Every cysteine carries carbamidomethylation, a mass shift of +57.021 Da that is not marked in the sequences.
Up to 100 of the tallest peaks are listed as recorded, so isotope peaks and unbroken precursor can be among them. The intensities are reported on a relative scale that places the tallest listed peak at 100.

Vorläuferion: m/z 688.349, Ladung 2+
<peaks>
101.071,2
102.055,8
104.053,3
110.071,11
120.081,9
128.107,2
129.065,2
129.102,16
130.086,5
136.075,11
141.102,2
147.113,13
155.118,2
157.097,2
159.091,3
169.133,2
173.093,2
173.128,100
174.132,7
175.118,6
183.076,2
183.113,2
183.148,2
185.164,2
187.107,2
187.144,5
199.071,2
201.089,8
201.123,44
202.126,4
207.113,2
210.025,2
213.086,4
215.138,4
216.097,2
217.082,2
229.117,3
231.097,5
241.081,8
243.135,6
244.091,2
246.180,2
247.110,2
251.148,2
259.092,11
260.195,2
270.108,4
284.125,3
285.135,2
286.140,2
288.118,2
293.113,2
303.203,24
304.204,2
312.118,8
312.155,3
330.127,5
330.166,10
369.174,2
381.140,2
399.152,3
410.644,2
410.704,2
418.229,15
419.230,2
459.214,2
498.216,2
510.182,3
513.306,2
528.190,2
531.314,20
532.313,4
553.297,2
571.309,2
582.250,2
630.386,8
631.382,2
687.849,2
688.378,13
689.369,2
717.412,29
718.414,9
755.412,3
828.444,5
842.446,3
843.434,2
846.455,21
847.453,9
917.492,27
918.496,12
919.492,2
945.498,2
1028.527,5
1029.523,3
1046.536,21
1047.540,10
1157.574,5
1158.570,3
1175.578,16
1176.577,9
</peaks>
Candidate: SLEEAESVLDGVK (prob. 99%)
Mods: none | Formula: C58H98N14O24 | Calculated mass: 1374.6878 Da | Share of listed intensity explained: 78% | Backbone bonds with an ion: 11 of 12 | Measured neutral mass: 1374.683 Da | Residues whose order the peaks leave open: S1-L2
Fragment annotation: 173.128 a2 | 201.123 b2 | 717.412 y7 | 917.492 y9 | 303.203 y3 | 846.455 y8 | 1046.536 y10 | 531.314 y5 | 1175.578 y11 | 129.102 y1-H2O | 418.229 y4 | 147.113 y1 | 918.496 y9 13C | 259.092 int. EE | 1047.540 y10 13C | 330.166 b3 | 718.414 y7 13C | 1176.577 y11 13C | 847.453 y8 13C | 241.081 int. EE-H2O | 102.055 immonium E | 312.118 int. EEA-H2O | 630.386 y6 | 174.132 a2 13C | 243.135 int. LE | 828.444 y8-H2O | 1157.574 y11-H2O | 231.097 int. EE-CO | 130.086 y1-NH3 | 1028.527 y10-H2O | 330.127 int. EEA | 532.313 y5 13C | 202.126 b2 13C | 215.138 int. LE-CO | 270.108 int. AES-H2O | 1158.570 y11-H2O 13C | 1029.523 y10-H2O 13C | 312.155 b3-H2O | 229.117 int. LD | 288.118 int. AES | 286.140 int. LDG | 304.204 y3 13C | 187.107 int. SV | 183.113 b2-H2O | 199.071 int. ES-H2O | 157.097 int. GV | 217.082 int. ES | 513.306 y5-H2O | 419.230 y4 13C | 919.492 y9 13C2 | 246.180 y2

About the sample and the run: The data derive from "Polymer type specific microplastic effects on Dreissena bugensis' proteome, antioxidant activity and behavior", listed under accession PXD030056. The sample comes from Dreissena rostriformis bugensis. Digestive gland lysed in urea/thiourea/CHAPS buffer, sonicated, reduced, alkylated and trypsin-digested in solution; nano-LC on PepMap C18 (50 cm) with 170 min gradient; Q Exactive HF-X data-dependent acquisition, top 15. Digestion of the proteins employed trypsin. Acquisition instrument: Q Exactive HF-X.